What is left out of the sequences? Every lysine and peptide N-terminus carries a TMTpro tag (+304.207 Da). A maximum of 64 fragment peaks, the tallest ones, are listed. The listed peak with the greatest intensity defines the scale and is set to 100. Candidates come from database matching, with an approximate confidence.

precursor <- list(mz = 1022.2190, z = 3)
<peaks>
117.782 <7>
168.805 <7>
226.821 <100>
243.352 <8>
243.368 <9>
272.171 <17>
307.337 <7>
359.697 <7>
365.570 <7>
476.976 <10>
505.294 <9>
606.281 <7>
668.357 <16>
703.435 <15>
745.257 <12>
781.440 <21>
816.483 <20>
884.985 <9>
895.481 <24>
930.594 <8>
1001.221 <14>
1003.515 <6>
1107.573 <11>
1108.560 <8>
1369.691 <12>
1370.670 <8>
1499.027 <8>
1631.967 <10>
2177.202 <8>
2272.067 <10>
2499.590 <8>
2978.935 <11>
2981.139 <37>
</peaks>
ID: AEYINPDYVPEPEKM(+15.99)NVK
Estimated confidence: very likely, 90%
Other contenders: -
Error: -1.9 ppm
Share of listed intensity explained: 22%
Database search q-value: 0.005
Protein match: Citrate synthase (cit, Q6MK98)
Position in protein: 2-19
Fragment annotation: 505.294 b2, 668.357 b3, 781.440 b4, 895.481 b5, 1107.573 b7, 1369.691 b9, 1631.967 y9-CH4SO

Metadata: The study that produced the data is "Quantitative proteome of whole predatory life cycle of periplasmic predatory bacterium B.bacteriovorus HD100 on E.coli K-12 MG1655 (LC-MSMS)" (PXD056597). Material from Bdellovibrio bacteriovorus HD100 was analysed. Cell pellets boiled in SDS/DTT, SP3 cleanup, trypsin digestion, TMTpro 18-plex labelling with pooled reference, high-pH reversed-phase prefractionation into 9 pools, nano-LC C18 DDA on Orbitrap with HCD. The sample: strain: HD100 and K-12 MG1655; material: cell pellet; genotype: wild type; medium: Ca/HEPES buffer. The protease used was trypsin. Note that the instrument was Orbitrap Fusion Lumos.